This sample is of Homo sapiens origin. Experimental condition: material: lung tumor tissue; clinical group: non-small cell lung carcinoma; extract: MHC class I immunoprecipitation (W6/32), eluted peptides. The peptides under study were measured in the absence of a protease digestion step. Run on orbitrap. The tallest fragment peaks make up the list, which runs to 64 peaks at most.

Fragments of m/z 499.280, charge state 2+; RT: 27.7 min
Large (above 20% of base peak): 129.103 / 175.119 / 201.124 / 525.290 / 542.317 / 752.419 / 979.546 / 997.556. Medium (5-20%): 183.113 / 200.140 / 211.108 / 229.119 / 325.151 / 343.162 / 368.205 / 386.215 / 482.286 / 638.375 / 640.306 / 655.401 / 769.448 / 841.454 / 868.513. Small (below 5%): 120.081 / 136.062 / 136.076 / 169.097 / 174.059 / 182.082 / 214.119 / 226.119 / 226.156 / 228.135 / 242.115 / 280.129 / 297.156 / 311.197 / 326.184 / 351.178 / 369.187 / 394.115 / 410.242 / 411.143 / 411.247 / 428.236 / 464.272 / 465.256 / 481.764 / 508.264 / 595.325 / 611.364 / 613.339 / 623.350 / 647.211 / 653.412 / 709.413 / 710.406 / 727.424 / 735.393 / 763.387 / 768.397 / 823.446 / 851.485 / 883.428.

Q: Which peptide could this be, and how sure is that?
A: EVNIPNRR [0.99]

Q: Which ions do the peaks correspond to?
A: 175.12 y_1, 200.14 internal NI-CO, 201.12 a_2, 211.11 b_2-H2O, 214.12 internal VN, 228.14 internal NI, 229.12 b_2, 325.15 b_3-H2O, 343.16 b_3, 368.21 internal PNR, 428.24 y_3-NH3, 525.29 y_4-NH3, 542.32 y_4, 638.38 y_5-NH3, 655.40 y_5, 752.42 y_6-NH3, 769.45 y_6, 823.45 b_7, 851.49 y_7-NH3, 868.51 y_7, 997.56 prec

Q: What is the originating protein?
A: Methionine adenosyltransferase 2 subunit beta (MAT2B, Q9NZL9), residues 23 to 30.

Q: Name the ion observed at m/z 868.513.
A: m/z 868.513 is identified as y_7, representing the last 7 residues (VNIPNRR), charge 1+.